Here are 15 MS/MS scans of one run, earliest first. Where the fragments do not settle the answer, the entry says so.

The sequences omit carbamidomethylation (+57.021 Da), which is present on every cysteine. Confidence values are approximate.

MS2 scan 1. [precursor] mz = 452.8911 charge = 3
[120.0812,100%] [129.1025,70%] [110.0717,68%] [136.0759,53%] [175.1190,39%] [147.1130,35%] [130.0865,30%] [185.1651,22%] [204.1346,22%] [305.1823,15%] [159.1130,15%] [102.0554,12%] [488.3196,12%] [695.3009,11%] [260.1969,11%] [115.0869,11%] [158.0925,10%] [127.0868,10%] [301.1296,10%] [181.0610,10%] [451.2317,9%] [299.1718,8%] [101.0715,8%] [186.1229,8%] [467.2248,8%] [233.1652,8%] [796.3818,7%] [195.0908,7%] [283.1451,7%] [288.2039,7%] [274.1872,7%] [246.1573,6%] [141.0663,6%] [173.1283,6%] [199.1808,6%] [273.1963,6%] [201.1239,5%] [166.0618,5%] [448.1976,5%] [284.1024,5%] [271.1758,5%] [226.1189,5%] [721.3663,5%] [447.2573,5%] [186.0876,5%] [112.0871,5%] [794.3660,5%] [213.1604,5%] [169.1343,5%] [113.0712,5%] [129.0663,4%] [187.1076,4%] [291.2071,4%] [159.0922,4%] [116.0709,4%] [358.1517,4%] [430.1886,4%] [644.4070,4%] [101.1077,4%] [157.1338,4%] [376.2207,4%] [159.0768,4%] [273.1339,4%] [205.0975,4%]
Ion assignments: 147.1130 y1 | 204.1346 y2 | 305.1823 y3 | 376.2207 y4 | 447.2573 y5 | 796.3818 y8 | 467.2248 y9++ | 129.1025 y1-H2O | 130.0865 y1-NH3 | 186.1229 y2-H2O | 187.1076 y2-NH3 | 233.1652 a2 | 141.0663 int TG-H2O | 159.0768 int TG | 273.1339 int YH-CO | 301.1296 int YH | 358.1517 int YHG | 448.1976 int FYH | 101.1077 K immonium | 102.0554 E immonium | 110.0717 H immonium | 120.0812 F immonium | 136.0759 Y immonium
Possible peptides:
#1 IFYHGYEAATGK 99%
Matched intensity: 60%

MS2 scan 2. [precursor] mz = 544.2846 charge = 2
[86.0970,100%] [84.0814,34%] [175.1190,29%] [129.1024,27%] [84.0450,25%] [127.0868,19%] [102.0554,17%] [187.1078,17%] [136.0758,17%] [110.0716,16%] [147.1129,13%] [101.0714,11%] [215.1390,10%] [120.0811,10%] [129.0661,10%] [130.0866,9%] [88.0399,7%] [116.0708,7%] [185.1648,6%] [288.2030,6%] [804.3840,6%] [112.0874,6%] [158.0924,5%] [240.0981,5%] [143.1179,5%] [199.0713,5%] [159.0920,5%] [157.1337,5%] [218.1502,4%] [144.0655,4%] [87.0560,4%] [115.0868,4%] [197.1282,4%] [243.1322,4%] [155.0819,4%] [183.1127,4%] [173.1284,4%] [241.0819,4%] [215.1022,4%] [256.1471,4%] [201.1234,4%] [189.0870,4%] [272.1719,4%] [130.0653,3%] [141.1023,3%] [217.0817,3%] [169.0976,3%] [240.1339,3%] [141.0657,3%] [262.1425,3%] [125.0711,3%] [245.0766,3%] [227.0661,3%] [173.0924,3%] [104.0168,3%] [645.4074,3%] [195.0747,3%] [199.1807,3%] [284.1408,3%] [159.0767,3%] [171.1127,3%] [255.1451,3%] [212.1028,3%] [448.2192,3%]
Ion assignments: 147.1129 y1 | 218.1502 y2 | 245.0766 b2 | 129.1024 y1-H2O | 130.0866 y1-NH3 | 201.1234 y2-NH3 | 227.0661 b2-H2O | 102.0554 a1 | 217.0817 a2 | 84.0450 E-H2O immonium | 84.0814 K-NH3 immonium | 88.0399 D immonium
Possible peptides:
#1 EDVDVAVAAAK 90%
Matched intensity: 27%

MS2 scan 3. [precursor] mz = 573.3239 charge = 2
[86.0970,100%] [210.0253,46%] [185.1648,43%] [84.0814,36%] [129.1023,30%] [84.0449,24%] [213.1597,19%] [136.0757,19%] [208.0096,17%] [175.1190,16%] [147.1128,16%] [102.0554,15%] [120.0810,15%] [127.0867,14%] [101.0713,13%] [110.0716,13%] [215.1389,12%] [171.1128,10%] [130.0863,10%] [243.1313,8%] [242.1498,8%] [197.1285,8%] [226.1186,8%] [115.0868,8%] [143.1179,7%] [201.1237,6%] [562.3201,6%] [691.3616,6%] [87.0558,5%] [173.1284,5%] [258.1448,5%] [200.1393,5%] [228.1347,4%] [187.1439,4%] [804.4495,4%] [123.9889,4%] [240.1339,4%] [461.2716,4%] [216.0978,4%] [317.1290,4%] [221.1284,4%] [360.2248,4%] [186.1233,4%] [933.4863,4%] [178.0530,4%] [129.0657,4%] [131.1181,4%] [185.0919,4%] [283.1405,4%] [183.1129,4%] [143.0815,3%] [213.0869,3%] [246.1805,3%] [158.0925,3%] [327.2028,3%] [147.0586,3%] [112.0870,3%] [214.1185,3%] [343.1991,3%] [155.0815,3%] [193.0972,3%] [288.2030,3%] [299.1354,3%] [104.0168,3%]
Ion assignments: 147.1128 y1 | 246.1805 y2 | 360.2248 y3 | 461.2716 y4 | 562.3201 y5 | 691.3616 y6 | 804.4495 y7 | 933.4863 y8 | 213.1597 b2 | 129.1023 y1-H2O | 130.0863 y1-NH3 | 343.1991 y3-NH3 | 185.1648 a2 | 84.0449 E-H2O immonium | 84.0814 K-NH3 immonium | 86.0970 L/I immonium | 87.0558 N immonium | 102.0554 E immonium
Possible peptides:
#1 VLELETTNVK 99%
Matched intensity: 50%

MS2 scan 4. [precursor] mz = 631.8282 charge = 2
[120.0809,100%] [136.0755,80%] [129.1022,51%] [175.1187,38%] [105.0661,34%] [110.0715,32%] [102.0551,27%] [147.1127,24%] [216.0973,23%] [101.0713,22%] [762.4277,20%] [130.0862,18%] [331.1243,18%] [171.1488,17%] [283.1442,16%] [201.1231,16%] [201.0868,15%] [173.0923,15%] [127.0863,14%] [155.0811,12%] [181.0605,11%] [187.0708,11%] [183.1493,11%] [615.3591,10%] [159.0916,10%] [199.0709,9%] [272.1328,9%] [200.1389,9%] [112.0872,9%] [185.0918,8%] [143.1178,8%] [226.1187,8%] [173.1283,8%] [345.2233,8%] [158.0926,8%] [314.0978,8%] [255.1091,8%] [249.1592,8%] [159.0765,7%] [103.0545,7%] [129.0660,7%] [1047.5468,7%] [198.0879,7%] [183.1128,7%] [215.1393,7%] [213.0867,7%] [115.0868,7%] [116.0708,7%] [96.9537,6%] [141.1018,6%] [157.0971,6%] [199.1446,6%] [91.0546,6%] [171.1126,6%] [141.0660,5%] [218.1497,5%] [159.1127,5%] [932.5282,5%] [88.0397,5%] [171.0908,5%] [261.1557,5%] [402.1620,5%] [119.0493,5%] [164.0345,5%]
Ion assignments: 175.1187 y1 | 615.3591 y6 | 762.4277 y7 | 932.5282 y9 | 1047.5468 y10 | 216.0973 b2 | 331.1243 b3 | 402.1620 b4 | 158.0926 y1-NH3 | 272.1328 y2-NH3 | 198.0879 b2-H2O | 199.0709 b2-NH3 | 314.0978 b3-NH3 | 88.0397 D immonium | 101.0713 Q immonium | 112.0872 R-NH3 immonium | 120.0809 F immonium
Possible peptides:
#1 SQDAVFGLGVNR 99%
Matched intensity: 33%

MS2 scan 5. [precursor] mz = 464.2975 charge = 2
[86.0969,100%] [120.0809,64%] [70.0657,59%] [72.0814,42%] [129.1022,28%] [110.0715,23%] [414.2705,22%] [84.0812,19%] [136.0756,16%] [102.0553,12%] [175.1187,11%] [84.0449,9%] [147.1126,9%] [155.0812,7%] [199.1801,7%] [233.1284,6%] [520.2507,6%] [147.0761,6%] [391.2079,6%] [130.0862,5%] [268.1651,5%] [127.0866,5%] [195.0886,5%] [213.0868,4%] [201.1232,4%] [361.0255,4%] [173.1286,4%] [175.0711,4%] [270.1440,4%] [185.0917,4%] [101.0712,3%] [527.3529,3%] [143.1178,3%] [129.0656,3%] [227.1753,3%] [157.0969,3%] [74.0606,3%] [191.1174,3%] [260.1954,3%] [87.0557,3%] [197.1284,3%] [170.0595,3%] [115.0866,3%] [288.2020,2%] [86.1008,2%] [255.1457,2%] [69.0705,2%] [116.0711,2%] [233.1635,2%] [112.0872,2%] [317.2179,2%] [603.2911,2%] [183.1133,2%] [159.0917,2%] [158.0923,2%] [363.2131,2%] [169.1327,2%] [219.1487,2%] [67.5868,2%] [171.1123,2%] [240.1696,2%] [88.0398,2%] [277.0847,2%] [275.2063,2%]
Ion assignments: 147.1126 y1 | 260.1954 y2 | 317.2179 y3 | 414.2705 y4 | 527.3529 y5 | 175.0711 b2 | 129.1022 y1-H2O | 130.0862 y1-NH3 | 270.1440 b3-H2O | 147.0761 a2 | 268.1651 int IPG | 70.0657 P immonium | 84.0812 K-NH3 immonium | 86.0969 L/I immonium
Possible peptides:
#1 SSILIPGIK 50%
#2 SSLLIPGIK 50%
Leucine and isoleucine cannot be told apart here.

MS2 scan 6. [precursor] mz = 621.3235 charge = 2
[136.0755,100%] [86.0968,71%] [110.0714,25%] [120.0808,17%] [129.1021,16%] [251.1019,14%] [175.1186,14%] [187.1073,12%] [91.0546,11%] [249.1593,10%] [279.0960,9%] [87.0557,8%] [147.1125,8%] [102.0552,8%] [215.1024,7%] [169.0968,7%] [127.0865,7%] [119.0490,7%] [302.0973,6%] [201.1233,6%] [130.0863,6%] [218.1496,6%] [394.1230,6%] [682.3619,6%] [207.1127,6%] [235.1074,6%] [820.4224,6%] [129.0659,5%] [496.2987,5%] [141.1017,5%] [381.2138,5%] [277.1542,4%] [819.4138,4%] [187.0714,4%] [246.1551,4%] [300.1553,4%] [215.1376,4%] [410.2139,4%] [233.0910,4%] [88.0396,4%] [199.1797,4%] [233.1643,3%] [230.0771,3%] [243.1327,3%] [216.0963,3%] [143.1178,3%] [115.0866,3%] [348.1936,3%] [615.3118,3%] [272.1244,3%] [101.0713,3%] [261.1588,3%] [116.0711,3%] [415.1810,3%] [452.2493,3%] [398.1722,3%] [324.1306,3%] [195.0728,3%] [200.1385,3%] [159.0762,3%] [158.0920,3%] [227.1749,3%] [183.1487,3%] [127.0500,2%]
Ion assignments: 147.1125 y1 | 218.1496 y2 | 381.2138 y3 | 452.2493 y4 | 615.3118 y5 | 215.1024 b2 | 272.1244 b3 | 129.1021 y1-H2O | 130.0863 y1-NH3 | 200.1385 y2-H2O | 201.1233 y2-NH3 | 187.1073 a2 | 159.0762 int GE-CO | 187.0714 int GE | 199.1797 int LI-CO | 207.1127 int YA-CO | 215.1376 int EL-CO | 227.1749 int LI | 235.1074 int YA | 243.1327 int EL | 249.1593 int IY-CO | 277.1542 int IY | 300.1553 int GEL | 302.0973 int DGE | 348.1936 int IYA | 398.1722 int YAY | 415.1810 int DGEL | 86.0968 L/I immonium | 88.0396 D immonium | 102.0552 E immonium | 136.0755 Y immonium
Possible peptides:
#1 VDGELIYAYAK 99%
Matched intensity: 61%

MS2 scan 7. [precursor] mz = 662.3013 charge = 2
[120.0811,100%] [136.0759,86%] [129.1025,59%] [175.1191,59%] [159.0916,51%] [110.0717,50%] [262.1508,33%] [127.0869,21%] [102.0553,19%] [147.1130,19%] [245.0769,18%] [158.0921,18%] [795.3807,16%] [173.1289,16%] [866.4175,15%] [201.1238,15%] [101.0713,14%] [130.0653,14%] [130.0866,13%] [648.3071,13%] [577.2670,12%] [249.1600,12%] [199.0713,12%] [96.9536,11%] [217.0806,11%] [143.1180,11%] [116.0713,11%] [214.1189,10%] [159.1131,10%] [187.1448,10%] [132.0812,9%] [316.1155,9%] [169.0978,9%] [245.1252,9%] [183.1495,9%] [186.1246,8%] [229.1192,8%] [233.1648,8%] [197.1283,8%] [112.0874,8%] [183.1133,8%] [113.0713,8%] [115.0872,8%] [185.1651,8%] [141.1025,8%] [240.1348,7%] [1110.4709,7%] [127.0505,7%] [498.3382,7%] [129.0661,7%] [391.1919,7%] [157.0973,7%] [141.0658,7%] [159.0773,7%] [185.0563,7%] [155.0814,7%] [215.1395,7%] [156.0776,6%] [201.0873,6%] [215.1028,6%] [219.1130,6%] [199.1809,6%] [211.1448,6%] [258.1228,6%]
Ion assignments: 175.1191 y1 | 262.1508 y2 | 391.1919 y3 | 577.2670 y4 | 648.3071 y5 | 795.3807 y6 | 866.4175 y7 | 1110.4709 y9 | 214.1189 b3 | 158.0921 y1-NH3 | 245.1252 y2-NH3 | 186.1246 a3 | 316.1155 int DEA | 102.0553 E immonium | 112.0874 R-NH3 immonium | 120.0811 F immonium | 159.0916 W immonium
Possible peptides:
#1 GGVDEAFAWESR 99%
Matched intensity: 39%

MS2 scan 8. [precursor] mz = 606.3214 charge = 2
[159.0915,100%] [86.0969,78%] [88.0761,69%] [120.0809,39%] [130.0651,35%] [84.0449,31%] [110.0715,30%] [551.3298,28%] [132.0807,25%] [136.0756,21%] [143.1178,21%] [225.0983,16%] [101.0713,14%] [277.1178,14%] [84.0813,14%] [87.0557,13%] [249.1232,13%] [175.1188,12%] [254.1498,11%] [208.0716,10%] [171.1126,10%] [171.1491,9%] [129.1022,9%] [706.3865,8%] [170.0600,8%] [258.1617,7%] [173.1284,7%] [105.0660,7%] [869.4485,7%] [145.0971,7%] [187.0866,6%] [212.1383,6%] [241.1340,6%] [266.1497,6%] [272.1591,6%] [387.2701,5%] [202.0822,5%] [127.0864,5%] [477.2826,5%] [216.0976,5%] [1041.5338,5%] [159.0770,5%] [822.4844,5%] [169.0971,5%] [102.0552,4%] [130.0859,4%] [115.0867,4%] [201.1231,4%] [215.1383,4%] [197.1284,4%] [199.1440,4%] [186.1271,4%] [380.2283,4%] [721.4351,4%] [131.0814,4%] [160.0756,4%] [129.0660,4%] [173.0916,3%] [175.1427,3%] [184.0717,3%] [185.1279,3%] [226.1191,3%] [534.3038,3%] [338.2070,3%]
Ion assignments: 175.1188 y1 | 387.2701 y3 | 706.3865 y6 | 869.4485 y7 | 1041.5338 y9 | 171.1126 b2 | 272.1591 b3 | 254.1498 b3-H2O | 143.1178 a2 | 86.0969 L/I immonium | 120.0809 F immonium | 136.0756 Y immonium
Possible peptides:
#1 AVTAYGFDLVR 45%
#2 AVTAYGFDIVR 45%
Leucine and isoleucine cannot be told apart here.

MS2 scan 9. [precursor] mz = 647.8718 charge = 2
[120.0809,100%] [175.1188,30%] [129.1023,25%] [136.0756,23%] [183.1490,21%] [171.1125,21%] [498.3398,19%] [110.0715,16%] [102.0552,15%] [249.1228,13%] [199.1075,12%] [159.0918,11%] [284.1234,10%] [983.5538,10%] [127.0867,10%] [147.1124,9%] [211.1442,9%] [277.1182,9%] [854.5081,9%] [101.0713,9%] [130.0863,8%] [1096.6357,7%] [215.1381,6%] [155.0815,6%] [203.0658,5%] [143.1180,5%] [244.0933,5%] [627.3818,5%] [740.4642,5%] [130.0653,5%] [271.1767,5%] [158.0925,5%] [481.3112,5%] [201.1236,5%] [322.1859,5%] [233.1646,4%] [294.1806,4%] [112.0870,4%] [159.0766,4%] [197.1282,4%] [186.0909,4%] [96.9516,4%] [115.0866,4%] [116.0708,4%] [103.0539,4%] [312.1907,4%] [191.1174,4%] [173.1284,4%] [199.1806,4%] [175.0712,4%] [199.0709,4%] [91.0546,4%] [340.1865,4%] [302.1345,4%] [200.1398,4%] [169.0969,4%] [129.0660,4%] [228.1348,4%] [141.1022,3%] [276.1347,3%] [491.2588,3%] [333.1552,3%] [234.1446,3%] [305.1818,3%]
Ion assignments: 175.1188 y1 | 498.3398 y4 | 627.3818 y5 | 740.4642 y6 | 854.5081 y7 | 983.5538 y8 | 1096.6357 y9 | 199.1075 b2 | 312.1907 b3 | 158.0925 y1-NH3 | 271.1767 y2-NH3 | 481.3112 y4-NH3 | 294.1806 b3-H2O | 171.1125 a2 | 340.1865 int PLE | 102.0552 E immonium | 112.0870 R-NH3 immonium
Possible peptides:
#1 TPLENLEPILR 99%
Matched intensity: 29%

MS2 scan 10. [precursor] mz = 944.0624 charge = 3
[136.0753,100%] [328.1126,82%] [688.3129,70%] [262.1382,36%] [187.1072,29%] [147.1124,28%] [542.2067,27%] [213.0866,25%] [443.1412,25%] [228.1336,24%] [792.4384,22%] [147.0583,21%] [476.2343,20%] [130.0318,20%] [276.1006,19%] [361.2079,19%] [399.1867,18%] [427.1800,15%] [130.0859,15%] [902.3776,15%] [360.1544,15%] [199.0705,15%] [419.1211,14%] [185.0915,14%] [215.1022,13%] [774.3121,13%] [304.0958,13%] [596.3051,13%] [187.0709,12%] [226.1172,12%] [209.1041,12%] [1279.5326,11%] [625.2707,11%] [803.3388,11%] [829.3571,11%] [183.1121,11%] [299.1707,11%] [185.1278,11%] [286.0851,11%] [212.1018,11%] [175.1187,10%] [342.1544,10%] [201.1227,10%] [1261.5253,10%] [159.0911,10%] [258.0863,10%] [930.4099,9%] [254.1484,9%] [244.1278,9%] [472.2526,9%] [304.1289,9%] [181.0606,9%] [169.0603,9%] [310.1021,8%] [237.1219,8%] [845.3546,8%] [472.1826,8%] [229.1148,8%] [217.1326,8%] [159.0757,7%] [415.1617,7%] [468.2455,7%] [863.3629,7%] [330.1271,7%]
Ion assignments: 147.1124 y1 | 262.1382 y2 | 361.2079 y3 | 476.2343 y4 | 688.3129 y6 | 803.3388 y7 | 187.0709 b2 | 863.3629 b8 | 130.0859 y1-NH3 | 244.1278 y2-H2O | 169.0603 b2-H2O | 774.3121 b7-H2O | 845.3546 b8-H2O | 902.3776 b9-H2O | 1261.5253 b12-NH3 | 159.0757 a2 | 226.1172 int AGP | 328.1126 int DPD | 330.1271 int DVD | 342.1544 int GFH | 427.1800 int DVDP | 443.1412 int DPDD | 542.2067 int PDDVD | 136.0753 Y immonium
Possible peptides:
#1 EGYTGFHAGPFNVM(+15.99)CEDVDPDDVDK 90%
Matched intensity: 53%

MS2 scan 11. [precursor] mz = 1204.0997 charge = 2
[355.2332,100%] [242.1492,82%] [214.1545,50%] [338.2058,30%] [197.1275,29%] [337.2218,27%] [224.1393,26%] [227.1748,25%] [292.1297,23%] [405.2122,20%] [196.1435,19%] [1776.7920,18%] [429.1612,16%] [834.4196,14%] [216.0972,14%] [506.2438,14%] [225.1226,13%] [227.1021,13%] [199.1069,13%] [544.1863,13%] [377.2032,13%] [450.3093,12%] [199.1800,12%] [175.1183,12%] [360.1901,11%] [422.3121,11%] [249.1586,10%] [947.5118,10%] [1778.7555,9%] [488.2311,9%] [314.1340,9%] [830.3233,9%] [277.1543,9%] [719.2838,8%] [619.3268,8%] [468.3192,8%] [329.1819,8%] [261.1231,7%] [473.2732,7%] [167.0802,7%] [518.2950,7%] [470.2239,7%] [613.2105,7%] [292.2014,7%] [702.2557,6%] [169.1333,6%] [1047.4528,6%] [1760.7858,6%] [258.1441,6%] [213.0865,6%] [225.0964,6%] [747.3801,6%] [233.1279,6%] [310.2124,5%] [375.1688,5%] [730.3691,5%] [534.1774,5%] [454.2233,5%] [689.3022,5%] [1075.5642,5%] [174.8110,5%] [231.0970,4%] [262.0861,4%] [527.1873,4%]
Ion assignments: 377.2032 y3 | 506.2438 y4 | 619.3268 y5 | 747.3801 y6 | 834.4196 y7 | 947.5118 y8 | 1075.5642 y9 | 1776.7920 y16 | 242.1492 b2 | 355.2332 b3 | 468.3192 b4 | 258.1441 y2-H2O | 488.2311 y4-H2O | 730.3691 y6-NH3 | 224.1393 b2-H2O | 225.1226 b2-NH3 | 337.2218 b3-H2O | 338.2058 b3-NH3 | 450.3093 b4-H2O | 214.1545 a2 | 199.1069 int PE-CO | 199.1800 int LL-CO | 213.0865 int ET-H2O | 216.0972 int SQ | 227.1021 int PE | 227.1748 int LL | 231.0970 int ET | 233.1279 int YP-CO | 249.1586 int LY-CO | 261.1231 int YP | 277.1543 int LY | 314.1340 int PES | 329.1819 int QLS | 429.1612 int PESD | 544.1863 int PESDD
Possible peptides:
#1 QLLLYPESDDSAQLSQIETEK 99%
Matched intensity: 70%

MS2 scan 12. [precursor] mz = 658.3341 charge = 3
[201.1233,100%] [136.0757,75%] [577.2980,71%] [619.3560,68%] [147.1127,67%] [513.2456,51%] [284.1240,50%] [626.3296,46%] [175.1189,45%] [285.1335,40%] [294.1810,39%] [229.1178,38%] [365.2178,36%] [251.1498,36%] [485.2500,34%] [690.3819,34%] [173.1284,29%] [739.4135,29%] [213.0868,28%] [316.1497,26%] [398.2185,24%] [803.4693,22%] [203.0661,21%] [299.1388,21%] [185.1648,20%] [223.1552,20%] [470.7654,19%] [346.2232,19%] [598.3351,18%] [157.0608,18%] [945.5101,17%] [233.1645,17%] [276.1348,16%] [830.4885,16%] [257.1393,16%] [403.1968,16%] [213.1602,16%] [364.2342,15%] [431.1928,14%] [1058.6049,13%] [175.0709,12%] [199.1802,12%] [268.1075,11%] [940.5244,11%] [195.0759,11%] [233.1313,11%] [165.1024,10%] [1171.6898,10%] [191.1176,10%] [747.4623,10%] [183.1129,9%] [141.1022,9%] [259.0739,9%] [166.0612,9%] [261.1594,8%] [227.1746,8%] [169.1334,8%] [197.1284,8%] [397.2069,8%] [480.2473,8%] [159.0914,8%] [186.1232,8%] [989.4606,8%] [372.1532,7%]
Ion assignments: 175.1189 y1 | 619.3560 y5 | 203.0661 b2 | 316.1497 b3 | 830.4885 y7-CH4SO | 945.5101 y8-CH4SO | 1058.6049 y9-CH4SO | 1171.6898 y10-CH4SO | 175.0709 a2
Possible peptides:
#1 SDLFQM(+15.99)LLDM(+15.99)KPSFIR 90%
Matched intensity: 15%

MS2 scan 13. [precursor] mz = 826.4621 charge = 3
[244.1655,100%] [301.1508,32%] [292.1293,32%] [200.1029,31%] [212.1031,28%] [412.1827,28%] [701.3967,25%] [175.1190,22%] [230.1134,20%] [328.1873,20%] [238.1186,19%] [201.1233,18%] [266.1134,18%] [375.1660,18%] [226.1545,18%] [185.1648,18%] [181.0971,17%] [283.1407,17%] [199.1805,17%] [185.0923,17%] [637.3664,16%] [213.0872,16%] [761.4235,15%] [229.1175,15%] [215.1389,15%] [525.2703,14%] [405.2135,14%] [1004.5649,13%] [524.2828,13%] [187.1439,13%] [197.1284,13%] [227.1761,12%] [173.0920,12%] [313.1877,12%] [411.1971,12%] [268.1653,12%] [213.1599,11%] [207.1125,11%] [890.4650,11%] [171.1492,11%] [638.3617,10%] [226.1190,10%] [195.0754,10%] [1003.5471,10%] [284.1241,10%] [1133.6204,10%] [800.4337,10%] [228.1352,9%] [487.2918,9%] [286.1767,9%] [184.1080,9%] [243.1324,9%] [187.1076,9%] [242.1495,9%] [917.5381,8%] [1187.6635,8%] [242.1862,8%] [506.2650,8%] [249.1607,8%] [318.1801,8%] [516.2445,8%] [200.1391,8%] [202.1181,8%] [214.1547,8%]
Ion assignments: 244.1655 y2 | 487.2918 y4 | 917.5381 y8 | 1133.6204 y10 | 230.1134 b2 | 301.1508 b3 | 226.1545 y2-H2O | 212.1031 b2-H2O | 213.0872 b2-NH3 | 283.1407 b3-H2O | 284.1241 b3-NH3 | 411.1971 b4-H2O | 412.1827 b4-NH3 | 524.2828 b5-H2O | 525.2703 b5-NH3 | 637.3664 b6-H2O | 800.4337 b7-H2O | 202.1181 a2 | 268.1653 int TAL-H2O | 286.1767 int TAL | 292.1293 int SGF | 313.1877 int AQL | 318.1801 int GFL | 405.2135 int IYQ
Possible peptides:
#1 QTAQLIYQTALLESGFLLKDPK 90%
Matched intensity: 46%

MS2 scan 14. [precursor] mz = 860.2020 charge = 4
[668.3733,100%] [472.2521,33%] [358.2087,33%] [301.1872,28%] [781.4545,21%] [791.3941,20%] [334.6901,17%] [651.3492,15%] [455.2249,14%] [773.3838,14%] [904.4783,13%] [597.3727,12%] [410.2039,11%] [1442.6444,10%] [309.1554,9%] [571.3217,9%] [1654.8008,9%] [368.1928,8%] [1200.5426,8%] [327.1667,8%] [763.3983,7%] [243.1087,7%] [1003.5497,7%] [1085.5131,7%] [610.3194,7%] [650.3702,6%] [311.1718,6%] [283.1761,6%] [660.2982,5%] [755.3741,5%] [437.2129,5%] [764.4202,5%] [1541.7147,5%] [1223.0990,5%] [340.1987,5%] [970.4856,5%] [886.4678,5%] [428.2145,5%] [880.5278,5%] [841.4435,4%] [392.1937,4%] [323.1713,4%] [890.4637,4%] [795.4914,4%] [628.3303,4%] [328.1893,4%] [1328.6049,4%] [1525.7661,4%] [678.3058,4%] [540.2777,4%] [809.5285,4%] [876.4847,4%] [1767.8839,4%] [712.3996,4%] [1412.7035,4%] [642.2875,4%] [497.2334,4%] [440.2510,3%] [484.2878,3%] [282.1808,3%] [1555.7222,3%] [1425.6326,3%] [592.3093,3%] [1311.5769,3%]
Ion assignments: 301.1872 y3 | 358.2087 y4 | 472.2521 y5 | 571.3217 y6 | 668.3733 y7 | 334.6901 y7++ | 781.4545 y8 | 880.5278 y9 | 795.4914 y15++ | 282.1808 b3 | 440.2510 b5 | 628.3303 b7 | 791.3941 b8 | 904.4783 b9 | 1003.5497 b10 | 1223.0990 b22++ | 283.1761 y3-H2O | 340.1987 y4-H2O | 455.2249 y5-NH3 | 651.3492 y7-NH3 | 610.3194 b7-H2O | 773.3838 b8-H2O | 886.4678 b9-H2O | 763.3983 a8 | 876.4847 a9 | 243.1087 int NQ | 311.1718 int PVN | 327.1667 int PAGT | 328.1893 int LVD | 368.1928 int PVNG | 428.2145 int PAGTT | 484.2878 int RLVD
Possible peptides:
#1 LPAGTTSYLVNQDDEEDLRLVDLVIPVNGPGK 90%
Matched intensity: 71%

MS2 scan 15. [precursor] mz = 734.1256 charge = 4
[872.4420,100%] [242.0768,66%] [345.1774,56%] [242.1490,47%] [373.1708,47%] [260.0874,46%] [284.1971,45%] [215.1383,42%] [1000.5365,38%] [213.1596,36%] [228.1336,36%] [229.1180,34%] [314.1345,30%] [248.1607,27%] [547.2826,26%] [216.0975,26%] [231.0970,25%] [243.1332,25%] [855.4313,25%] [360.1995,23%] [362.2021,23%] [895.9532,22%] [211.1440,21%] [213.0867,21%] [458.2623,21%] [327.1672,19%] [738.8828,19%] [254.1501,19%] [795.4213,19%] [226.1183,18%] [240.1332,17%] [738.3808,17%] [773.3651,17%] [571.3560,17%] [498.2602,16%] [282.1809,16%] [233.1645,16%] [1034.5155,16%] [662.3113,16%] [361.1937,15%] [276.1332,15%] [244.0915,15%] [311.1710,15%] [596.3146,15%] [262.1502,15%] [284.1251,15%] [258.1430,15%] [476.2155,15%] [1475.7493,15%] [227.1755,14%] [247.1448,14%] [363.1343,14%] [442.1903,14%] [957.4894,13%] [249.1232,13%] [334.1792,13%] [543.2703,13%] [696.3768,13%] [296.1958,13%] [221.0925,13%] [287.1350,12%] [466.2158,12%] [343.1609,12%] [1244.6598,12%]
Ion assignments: 248.1607 y2 | 362.2021 y3 | 547.2826 y5 | 662.3113 y6 | 872.4420 y8 | 1000.5365 y9 | 334.1792 y9+++ | 1244.6598 y11 | 1475.7493 y14 | 738.3808 y14++ | 895.9532 y17++ | 260.0874 b3 | 373.1708 b4 | 543.2703 b6 | 345.1774 y3-NH3 | 855.4313 y8-NH3 | 242.0768 b3-H2O | 596.3146 b7-H2O | 228.1336 int GAV | 240.1332 int IGS-H2O | 242.1490 int LGA | 258.1430 int IGS | 284.1971 int ILG | 287.1350 int ANT | 343.1609 int IDN | 363.1343 int GSSM | 738.8828 y14++ iso1
Possible peptides:
#1 GSDILGAVTETVSDIGSSMIKPIDNANTK 90%
Matched intensity: 53%

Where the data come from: The digest was prepared with trypsin. Fragment ions were generated by HCD.